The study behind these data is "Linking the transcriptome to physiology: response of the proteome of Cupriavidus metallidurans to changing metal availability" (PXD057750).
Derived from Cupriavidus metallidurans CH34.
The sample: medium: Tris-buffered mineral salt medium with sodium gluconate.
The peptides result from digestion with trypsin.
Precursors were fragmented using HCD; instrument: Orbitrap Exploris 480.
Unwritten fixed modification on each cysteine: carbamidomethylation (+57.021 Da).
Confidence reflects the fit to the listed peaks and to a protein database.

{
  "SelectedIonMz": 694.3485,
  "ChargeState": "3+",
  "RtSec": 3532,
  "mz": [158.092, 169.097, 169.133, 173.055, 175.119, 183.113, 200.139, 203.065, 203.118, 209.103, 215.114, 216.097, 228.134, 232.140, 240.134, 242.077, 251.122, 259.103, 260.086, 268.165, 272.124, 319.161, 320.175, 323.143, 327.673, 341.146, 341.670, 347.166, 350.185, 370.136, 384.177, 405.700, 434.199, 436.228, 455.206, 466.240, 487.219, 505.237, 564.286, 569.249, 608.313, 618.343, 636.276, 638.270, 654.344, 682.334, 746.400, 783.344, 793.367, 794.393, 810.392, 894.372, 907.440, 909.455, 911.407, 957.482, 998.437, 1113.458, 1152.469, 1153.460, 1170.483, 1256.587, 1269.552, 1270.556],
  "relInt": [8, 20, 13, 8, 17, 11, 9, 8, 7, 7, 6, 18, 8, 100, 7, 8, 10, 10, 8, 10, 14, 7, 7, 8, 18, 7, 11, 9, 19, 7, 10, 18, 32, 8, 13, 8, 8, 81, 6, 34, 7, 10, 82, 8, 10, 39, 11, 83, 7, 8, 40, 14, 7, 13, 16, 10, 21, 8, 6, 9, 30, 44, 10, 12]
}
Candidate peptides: {"APVAGATEKPSDSYVQSFAR": 0.90}
Modifications: none
Chemical formula: C91H141N25O31
Precursor mass error: +0.5 ppm
Cleavages seen: 6 of 19
Source protein: Transcriptional regulator, IclR family (Rmet_3639, Q1LH65)
Precursor neutral mass: 2080.024 Da
Stretches of unproven order: A1-P2, A4-K9, P10-D12, S13-V15, Q16-A19
Fragment ions:
158.092	y1-NH3
169.097	b2
175.119	y1
268.165	b3
608.313	y5
907.440	y17(2+)
957.482	y8
1256.587	y11
Likely also present: VM[Oxidation]HANIQVGDSQFMASDGR (3+, m/z 693.65): y2 232.140, y3 347.166, y4 434.199, b4 455.206, y5 505.237, b5 569.249, y6 636.276, b6 682.334, y7 783.344, b7 810.392, b8 909.455, y8 911.407, y9 998.437, y10 1113.458, y11 1170.483, y12 1269.552